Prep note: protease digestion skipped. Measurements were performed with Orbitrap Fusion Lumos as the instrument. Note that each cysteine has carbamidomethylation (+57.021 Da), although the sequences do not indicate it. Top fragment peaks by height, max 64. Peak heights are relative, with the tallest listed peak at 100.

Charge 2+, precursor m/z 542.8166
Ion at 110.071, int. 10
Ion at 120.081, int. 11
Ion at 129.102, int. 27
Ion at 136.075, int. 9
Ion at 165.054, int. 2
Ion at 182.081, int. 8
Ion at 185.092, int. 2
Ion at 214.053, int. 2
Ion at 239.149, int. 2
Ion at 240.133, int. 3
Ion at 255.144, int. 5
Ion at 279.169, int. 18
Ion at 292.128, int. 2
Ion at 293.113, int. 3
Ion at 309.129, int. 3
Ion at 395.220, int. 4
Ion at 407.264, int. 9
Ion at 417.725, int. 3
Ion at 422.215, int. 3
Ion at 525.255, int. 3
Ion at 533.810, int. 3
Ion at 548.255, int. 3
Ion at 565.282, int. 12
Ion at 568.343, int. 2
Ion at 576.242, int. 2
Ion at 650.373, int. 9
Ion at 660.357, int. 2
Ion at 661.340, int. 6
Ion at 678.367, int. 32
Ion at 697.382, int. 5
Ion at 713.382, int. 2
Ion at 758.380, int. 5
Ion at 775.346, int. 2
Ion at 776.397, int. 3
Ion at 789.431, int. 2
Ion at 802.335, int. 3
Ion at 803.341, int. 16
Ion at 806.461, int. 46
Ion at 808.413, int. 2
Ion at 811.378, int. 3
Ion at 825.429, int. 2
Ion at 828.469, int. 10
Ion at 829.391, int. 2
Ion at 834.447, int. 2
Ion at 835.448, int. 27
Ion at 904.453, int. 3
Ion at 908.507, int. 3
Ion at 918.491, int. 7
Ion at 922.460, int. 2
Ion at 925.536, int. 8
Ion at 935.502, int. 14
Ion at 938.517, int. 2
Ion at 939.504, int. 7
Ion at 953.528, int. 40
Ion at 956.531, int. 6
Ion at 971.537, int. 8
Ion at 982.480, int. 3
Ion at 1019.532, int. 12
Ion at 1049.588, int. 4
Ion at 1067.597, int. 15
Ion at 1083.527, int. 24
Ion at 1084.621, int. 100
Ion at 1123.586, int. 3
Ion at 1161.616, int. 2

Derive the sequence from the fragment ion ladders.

The precursor is at m/z 542.8166, its charge is 2+, and its neutral mass is 1083.619 Da.

The y series goes from the C-terminus, and its starting value is water plus a proton (19.018):
y2 279.169: +260.151 = possibly F + L/I (order not shown)
y3 407.264: +128.095 = K
y(n) 828.469: +421.205 = a gap that this step does not resolve
y(n) 956.531: +128.062 = Q
Last y ion to MH+: 128.09 = K

b series, reading in from the N-terminus, initial value a proton (1.007):
b(n) 565.282: +564.275 = a gap that this step does not resolve
b(n) 678.367: +113.085 = L/I
b(n) 806.461: +128.094 = K
b(n) 953.528: +147.067 = F
The gap from the last b ion to the whole peptide (MH+, less water) is 113.09, which corresponds to L/I

From b 565.282, y 828.469 and the neutral mass: 308.12 = a gap that this step does not resolve

Reading, N- to C-terminus: KQ[gap 308.12]LKFL (unresolved stretches are given as masses). Each L may be isoleucine.

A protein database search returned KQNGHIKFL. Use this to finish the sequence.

NGH weighs 308.123, for the gap of 308.12.
The whole peptide comes to 1083.619 Da, against 1083.619 measured.

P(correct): 0.99
Assignments: 110.071 (immonium H), 120.081 (immonium F), 239.149 (b2-18), 240.133 (b2-17), 279.169 (y2), 309.129 (int NGH), 395.220 (b7-17^2), 407.264 (y3), 422.215 (int NGHI), 533.810 (precursor-18^2), 548.255 (b5-17), 565.282 (b5), 650.373 (a6), 660.357 (b6-18), 661.340 (b6-17), 678.367 (b6), 789.431 (b7-17), 806.461 (b7), 828.469 (y7), 925.536 (a8), 939.504 (y8-17), 953.528 (b8), 956.531 (y8), 1084.621 (precursor)